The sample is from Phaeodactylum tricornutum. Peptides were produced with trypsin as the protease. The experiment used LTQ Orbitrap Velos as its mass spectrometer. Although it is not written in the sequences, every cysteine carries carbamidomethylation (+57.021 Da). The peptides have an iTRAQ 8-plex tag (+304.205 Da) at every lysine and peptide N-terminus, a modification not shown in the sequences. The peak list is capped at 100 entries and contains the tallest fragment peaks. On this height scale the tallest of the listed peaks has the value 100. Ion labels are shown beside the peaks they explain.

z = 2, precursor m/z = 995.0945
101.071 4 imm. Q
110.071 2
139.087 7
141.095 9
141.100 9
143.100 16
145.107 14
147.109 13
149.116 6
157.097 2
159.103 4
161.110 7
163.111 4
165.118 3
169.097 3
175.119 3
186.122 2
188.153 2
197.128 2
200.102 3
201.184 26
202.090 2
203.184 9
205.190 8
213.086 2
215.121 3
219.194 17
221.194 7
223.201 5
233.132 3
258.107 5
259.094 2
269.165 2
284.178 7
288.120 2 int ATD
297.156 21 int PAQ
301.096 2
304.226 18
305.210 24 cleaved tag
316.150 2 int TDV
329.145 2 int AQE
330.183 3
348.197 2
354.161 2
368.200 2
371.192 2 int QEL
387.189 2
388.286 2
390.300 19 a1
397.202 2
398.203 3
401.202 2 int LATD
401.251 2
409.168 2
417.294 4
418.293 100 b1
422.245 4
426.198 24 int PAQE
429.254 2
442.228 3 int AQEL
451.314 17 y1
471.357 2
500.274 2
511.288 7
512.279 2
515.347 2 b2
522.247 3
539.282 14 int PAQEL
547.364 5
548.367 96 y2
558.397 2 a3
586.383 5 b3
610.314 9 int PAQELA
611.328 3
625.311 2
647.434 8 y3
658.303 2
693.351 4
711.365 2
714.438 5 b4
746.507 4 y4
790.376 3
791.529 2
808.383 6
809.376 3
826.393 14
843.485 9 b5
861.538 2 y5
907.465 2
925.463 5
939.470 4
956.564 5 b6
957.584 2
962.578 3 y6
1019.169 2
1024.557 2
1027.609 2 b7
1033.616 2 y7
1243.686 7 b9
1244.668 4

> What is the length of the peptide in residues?
It has 13 residues.

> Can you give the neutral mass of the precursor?
The value is 1988.174 Da, the product of (m/z − 1.00728) and 2.

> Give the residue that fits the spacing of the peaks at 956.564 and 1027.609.
The match is alanine (A): gap 71.045, residue mass 71.037.

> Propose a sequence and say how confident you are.
LPAQELATDVVPK
Match probability: 99%